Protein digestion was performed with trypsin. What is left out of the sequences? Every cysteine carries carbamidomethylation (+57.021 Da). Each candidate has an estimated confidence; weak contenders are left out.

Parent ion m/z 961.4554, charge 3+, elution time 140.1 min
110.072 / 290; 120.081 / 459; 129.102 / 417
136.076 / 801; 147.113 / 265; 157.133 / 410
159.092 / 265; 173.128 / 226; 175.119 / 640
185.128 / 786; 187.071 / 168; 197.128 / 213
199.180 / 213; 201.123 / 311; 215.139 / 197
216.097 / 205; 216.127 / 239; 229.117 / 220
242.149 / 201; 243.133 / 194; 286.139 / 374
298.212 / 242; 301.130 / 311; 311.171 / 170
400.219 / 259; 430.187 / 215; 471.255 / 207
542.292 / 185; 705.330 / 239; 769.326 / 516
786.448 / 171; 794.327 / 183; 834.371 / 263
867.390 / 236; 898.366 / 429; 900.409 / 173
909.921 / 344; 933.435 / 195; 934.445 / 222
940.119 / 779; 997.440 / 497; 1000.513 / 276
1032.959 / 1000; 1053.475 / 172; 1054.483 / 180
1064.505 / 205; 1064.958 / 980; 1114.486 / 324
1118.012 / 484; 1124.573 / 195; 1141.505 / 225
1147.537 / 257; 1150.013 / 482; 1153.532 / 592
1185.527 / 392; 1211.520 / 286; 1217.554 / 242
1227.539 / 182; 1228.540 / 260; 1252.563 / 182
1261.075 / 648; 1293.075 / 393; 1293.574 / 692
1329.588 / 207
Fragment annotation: no assignments
Proposed peptides: no reliable match